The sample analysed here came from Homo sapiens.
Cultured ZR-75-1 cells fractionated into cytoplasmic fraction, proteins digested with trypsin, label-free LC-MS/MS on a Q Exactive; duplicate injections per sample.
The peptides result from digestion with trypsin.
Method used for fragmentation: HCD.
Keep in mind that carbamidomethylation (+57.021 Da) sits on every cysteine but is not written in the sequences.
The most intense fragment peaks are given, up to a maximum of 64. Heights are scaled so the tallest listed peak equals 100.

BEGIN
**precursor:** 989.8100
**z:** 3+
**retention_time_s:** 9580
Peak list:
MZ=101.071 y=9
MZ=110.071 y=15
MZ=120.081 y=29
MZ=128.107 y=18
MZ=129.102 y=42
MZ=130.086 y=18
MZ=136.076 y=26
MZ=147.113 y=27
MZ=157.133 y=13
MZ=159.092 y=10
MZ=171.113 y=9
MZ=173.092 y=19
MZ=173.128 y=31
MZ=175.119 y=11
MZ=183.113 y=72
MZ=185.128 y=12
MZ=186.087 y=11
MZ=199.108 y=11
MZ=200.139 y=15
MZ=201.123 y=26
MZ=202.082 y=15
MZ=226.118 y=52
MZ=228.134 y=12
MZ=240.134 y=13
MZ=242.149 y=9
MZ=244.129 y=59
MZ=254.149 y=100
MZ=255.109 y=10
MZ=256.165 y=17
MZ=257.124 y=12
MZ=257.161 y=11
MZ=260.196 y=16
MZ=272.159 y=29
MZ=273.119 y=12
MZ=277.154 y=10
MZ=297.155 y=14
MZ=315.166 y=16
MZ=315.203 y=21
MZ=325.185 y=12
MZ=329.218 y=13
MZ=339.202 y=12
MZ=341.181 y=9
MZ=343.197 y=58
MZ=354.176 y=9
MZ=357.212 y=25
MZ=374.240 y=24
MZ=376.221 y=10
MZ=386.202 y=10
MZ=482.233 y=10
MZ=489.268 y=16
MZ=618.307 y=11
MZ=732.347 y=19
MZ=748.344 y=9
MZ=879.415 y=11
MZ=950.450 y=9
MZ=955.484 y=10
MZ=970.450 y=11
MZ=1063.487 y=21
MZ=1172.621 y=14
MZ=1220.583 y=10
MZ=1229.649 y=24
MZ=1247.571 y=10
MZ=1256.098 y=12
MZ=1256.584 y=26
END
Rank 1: VTAAIASN[Deamidated]IWAAYDRNGNQAFNEDNLK - 0.85 or VTAAIASNIWAAYDRNGNQAFNEDNLK at M+1 - 0.10
The 1 Da shift has two readings: isotope or deamidation.
Formula: C129H195N37O44
Calculated mass: 2966.4159 Da
Explained intensity: 72%
Bonds covered: 14 of 26
Stretches of unproven order: V1-T2, A6-I9, A11-Q19
Interpreted peaks for the leading candidate: imm Q = 101.071; imm F = 120.081; y1-H2O+ = 129.102; y1-NH3+ = 130.086; imm Y = 136.076; y1+ = 147.113; int. AI-CO = 157.133; imm W = 159.092; int. TA = 173.092; a2+ = 173.128; b2-H2O+ = 183.113; int. AI = 185.128; int. NL-CO = 200.139; b2+ = 201.123; int. TAA-H2O = 226.118; int. NL = 228.134; int. TAA = 244.129; b3-H2O+ = 254.149; int. AAI = 256.165; y2+ = 260.196; b3+ = 272.159; a4+ = 315.203; b4-H2O+ = 325.185; b4+ = 343.197; y3-NH3+ = 357.212; y3+ = 374.240; y4+ = 489.268; y5+ = 618.307; y6+ = 732.347; y7+ = 879.415; y8+ = 950.450; y17++ = 970.450; y18++ = 1063.487; y22-H2O++ = 1247.571; y22++ = 1256.584